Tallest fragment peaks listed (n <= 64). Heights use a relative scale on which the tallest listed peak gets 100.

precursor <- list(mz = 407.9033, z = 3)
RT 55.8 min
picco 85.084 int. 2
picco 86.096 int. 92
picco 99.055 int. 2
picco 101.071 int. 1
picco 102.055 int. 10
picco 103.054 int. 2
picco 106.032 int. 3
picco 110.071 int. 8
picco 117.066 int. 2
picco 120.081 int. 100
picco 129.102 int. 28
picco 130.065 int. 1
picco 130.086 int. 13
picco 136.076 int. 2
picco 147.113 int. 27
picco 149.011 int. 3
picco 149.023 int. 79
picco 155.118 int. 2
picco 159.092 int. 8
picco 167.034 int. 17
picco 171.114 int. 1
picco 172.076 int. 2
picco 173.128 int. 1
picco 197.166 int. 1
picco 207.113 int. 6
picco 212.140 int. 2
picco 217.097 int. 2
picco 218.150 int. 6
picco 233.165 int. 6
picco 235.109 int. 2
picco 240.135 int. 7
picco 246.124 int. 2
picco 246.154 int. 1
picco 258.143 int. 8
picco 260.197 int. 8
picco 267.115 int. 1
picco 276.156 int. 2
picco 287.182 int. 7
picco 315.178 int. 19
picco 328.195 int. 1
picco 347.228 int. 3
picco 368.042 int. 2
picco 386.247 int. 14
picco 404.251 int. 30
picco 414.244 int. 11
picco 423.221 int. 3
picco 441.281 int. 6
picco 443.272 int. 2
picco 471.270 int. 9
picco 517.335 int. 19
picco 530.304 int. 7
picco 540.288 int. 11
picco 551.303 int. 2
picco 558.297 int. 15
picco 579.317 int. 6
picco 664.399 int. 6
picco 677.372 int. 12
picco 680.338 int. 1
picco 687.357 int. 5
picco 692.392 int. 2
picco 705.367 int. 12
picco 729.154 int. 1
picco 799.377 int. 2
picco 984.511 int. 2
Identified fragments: immonium L/I 86.10; immonium F 120.08; y1-H2O 129.10; y1-NH3 130.09; y1 147.11; AV internal 171.11; SF-CO internal 207.11; SF-H2O internal 217.10; SF internal 235.11; SAV-H2O internal 240.14; SAV internal 258.14; y2 260.20; a3 287.18; b3 315.18; y3 347.23; y4 404.25; b4 414.24; a5 443.27; b5 471.27; y5 517.34; a6 530.30; b6-H2O 540.29; b6 558.30; y6 664.40; a7 677.37; b7-H2O 687.36; b7 705.37
Peptide matches:
#1 RSAVGSFLGSLK (99%)
Monoisotopic mass: 1220.6877 Da | Mass error: +0.3 ppm | Explained intensity: 69% | Bond coverage: 9 of 11 | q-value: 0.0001 | Measured neutral mass: 1220.688 Da | Stretches of unproven order: R1-A3

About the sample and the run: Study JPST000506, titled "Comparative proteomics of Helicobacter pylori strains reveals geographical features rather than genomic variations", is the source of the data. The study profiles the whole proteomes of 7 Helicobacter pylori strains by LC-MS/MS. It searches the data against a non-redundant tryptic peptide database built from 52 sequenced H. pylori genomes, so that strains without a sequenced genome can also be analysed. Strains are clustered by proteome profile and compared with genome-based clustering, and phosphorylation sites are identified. Sample details: organism: Helicobacter pylori. Digestion of the proteins employed trypsin.